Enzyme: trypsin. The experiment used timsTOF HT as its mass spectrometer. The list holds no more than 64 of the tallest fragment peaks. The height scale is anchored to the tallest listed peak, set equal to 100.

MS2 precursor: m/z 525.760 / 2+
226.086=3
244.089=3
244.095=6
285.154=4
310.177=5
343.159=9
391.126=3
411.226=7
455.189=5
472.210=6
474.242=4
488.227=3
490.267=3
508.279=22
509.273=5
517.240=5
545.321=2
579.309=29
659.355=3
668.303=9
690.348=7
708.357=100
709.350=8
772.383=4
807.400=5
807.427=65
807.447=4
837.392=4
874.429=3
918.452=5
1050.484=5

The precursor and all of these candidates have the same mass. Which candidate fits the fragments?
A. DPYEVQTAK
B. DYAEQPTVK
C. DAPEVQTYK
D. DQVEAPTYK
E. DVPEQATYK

Result: D, DQVEAPTYK. Matched b and y ion counts: 0 for A, 0 for B, 2 for C, 9 for D and 2 for E.

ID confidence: confident, 99%
Assignments: 226.09: b2-H2O, 244.10: b2, 310.18: y2, 343.16: b3, 411.23: y3, 472.21: b4, 490.27: y4-H2O, 508.28: y4, 517.24: precursor-NH3^2, 579.31: y5, 690.35: y6-H2O, 708.36: y6, 807.43: y7, 918.45: y8-NH3